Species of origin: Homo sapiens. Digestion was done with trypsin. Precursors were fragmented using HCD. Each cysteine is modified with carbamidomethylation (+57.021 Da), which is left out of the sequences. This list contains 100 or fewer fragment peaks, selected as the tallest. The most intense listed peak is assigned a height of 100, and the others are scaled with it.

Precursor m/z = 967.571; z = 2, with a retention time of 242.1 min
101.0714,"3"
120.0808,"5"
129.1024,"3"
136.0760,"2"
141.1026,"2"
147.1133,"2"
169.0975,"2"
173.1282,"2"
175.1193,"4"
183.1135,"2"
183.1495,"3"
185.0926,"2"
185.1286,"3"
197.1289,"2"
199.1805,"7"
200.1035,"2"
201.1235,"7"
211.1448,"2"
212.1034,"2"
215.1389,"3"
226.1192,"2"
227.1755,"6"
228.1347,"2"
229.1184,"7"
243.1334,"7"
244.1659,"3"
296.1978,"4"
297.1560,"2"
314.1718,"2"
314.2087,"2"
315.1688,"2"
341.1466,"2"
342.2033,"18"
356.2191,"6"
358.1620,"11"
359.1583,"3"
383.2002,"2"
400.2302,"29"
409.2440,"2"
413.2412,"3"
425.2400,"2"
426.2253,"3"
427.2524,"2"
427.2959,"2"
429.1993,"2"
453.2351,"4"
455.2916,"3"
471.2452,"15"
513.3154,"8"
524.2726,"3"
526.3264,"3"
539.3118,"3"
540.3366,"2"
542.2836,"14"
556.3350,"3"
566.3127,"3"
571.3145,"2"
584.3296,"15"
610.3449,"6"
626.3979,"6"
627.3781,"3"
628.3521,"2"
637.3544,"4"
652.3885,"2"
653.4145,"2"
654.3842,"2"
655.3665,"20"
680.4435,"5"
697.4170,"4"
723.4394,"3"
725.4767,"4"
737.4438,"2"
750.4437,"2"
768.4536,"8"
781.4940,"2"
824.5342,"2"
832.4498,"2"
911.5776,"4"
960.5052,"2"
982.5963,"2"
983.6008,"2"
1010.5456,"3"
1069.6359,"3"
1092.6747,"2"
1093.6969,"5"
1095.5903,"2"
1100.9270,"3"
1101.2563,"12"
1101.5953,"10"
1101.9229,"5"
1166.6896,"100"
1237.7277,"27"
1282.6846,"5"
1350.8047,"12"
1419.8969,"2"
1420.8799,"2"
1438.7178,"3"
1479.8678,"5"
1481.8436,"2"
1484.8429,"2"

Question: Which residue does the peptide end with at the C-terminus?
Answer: R, arginine.

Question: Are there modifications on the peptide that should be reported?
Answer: None.

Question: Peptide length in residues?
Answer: It has 19 residues.

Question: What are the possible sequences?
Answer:
* LLDLELAPSASVVLLPAGR [99%]

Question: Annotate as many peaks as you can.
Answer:
y(12): 1166.6896
y(4): 400.2302
y(13): 1237.7277
b(3): 342.2033
internal LDLE: 471.2452
b(5): 584.3296
y(14): 1350.8047
internal DLE: 358.1620
y(5): 513.3154
b(7): 768.4536
internal LE: 243.1334
internal LD-CO: 201.1235
internal LD: 229.1184
a(2): 199.1805
internal LEL: 356.2191
y(6): 626.3979
b(2): 227.1755
y(15): 1479.8678
y(9): 911.5776
b(6): 697.4170
y(7): 725.4767
y(1): 175.1193
a(5): 556.3350
b(4): 455.2916
y(11): 1069.6359
internal LE-CO: 215.1389
internal LA: 185.1286
b(5)-H2O: 566.3127
internal LP-CO: 183.1495
y(4)-NH3: 383.2002
a(3): 314.2087
internal PS: 185.0926
internal LELA: 427.2524
internal AP-CO: 141.1026
internal LP: 211.1448
y(10) isotope: 983.6008
internal AP: 169.0975
internal ELA: 314.1718
y(8): 824.5342
b(7)-H2O: 750.4437
internal PAG: 226.1192
y(10): 982.5963

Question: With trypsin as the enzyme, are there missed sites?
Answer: No missed sites.

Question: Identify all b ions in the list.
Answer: b2, b3, b4, b5, b6 and b7.